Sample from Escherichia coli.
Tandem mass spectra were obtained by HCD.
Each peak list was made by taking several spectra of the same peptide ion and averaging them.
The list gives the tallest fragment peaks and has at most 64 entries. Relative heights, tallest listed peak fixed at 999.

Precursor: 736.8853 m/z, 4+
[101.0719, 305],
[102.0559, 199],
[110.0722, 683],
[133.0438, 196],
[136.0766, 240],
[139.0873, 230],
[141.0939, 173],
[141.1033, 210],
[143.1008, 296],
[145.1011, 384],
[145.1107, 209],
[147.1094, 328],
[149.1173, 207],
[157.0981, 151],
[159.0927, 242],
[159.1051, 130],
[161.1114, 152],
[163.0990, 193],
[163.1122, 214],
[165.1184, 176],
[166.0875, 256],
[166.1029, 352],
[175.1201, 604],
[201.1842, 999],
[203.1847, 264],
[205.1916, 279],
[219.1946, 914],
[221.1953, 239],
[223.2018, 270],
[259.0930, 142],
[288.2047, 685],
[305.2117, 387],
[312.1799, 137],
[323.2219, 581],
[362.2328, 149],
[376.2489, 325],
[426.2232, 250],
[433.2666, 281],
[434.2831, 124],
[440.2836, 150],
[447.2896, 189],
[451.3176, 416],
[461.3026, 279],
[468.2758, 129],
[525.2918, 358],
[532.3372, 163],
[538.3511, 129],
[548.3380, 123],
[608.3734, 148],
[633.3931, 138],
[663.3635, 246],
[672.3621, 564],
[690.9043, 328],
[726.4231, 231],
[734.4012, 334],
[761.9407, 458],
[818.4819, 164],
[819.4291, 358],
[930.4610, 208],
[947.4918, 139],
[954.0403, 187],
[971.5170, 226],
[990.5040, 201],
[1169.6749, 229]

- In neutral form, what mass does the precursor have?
  In daltons, 2943.512, from (m/z − 1.00728) × 4.

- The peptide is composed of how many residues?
  Residue count: 21.

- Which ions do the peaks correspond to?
  y1	175.1201
y2	312.1799
y3	426.2232
y4	525.2918
y5	672.3621
y6	819.4291
y7	947.4918
b1	376.2489
b2	447.2896
b4	663.3635
b5	734.4012
b7++	633.3931
b8++	690.9043
b9++	726.4231
b10++	761.9407
b11++	818.4819
y7-NH3	930.4610
immonium Q	101.0719
immonium E	102.0559
immonium H	110.0722
immonium C(cam)	133.0438
tag ion	305.2117

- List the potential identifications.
  [iTRAQ8plex]-AASEAVK[iTRAQ8plex]DAALSC[Carbamidomethyl]DQFFVNHR [0.99]

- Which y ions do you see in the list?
  y1, y2, y3, y4, y5, y6 and y7.

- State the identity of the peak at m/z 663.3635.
  The signal at m/z 663.3635 is annotated b4: the first 4 residues (AASE), charge 1+.